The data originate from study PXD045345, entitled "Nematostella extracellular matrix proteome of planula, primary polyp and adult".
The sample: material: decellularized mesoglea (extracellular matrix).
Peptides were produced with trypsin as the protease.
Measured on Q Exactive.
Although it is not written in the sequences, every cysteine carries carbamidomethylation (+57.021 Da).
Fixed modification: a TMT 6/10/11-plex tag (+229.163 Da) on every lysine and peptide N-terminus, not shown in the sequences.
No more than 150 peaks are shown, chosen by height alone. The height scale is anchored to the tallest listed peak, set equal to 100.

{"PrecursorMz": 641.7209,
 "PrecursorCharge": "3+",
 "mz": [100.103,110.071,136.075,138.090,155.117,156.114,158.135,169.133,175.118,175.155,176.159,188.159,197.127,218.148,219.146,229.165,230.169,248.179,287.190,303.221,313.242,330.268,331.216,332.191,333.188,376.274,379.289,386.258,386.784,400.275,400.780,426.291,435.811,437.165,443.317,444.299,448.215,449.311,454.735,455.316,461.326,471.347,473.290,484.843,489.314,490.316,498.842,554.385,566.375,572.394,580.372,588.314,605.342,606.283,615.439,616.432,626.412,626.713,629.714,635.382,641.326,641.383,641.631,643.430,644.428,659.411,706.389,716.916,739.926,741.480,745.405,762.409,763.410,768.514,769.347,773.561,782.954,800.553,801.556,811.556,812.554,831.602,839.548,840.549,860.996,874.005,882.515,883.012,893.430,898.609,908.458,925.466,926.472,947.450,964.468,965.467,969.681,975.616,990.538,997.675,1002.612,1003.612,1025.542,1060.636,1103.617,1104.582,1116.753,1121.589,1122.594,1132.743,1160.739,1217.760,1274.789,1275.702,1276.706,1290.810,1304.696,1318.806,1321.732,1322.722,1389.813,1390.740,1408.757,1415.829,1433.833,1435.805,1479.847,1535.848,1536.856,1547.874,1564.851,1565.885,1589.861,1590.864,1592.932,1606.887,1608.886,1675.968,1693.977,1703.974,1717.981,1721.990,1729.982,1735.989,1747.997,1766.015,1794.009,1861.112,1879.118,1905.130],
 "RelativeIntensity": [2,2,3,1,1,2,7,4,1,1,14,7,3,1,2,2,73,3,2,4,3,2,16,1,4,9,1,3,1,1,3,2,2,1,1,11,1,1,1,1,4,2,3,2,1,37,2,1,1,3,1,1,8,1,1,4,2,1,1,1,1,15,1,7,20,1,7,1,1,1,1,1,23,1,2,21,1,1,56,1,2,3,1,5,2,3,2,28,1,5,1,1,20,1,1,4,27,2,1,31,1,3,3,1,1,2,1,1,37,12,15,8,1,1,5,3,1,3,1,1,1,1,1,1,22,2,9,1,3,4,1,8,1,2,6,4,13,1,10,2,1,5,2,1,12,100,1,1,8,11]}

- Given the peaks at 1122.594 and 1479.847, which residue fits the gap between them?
  The gap equals 357.253 and corresponds to lysine (K) with a TMT 6/10/11-plex tag, which has a residue mass of 357.258.

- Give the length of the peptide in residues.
  Residue count: 11.

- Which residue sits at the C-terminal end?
  K = lysine.

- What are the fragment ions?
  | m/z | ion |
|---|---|
| 376.274 | y1 +K |
| 490.316 | y2 +N |
| 605.342 | y3 +D |
| 706.389 | y4 +T |
| 763.410 | y5 +G |
| 926.472 | y6 +Y |
| 1025.542 | y7 +V |
| 1122.594 | y8 +P |
| 1479.847 | y9 +K |
| 1592.932 | y10 +L |
| 331.216 | b1 +T |
| 444.299 | b2 +L |
| 801.556 | b3 +K |
| 898.609 | b4 +P |
| 997.675 | b5 +V |
| 1160.739 | b6 +Y |
| 1217.760 | b7 +G |
| 1318.806 | b8 +T |
| 1433.833 | b9 +D |
| 1547.874 | b10 +N |
| 473.290 | y2-NH3 |
| 588.314 | y3-NH3 |
| 745.405 | y5-H2O |
| 908.458 | y6-H2O |
| 454.735 | y6-H2O++ |
| 1104.582 | y8-H2O |
| 426.291 | b2-H2O |
| 1415.829 | b9-H2O |
| 303.221 | a1 |
| 773.561 | a3 |
| 969.681 | a5 |
| 1132.743 | a6 |
| 1290.810 | a8 |
| 169.133 | internal PV-CO |
| 197.127 | internal PV |
| 437.165 | internal YGTD |
| 455.316 | internal KP |
| 471.347 | internal LK |
| 554.385 | internal KPV |
| 136.075 | immonium Y |
| 230.169 | intact tag |

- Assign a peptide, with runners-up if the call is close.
  TLKPVYGTDNK 0.99

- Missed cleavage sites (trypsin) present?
  It has none.

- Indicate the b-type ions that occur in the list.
  b1, b2, b3, b4, b5, b6, b7, b8, b9 and b10.

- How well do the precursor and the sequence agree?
  Calc. m/z 641.7221, error -1.9 ppm.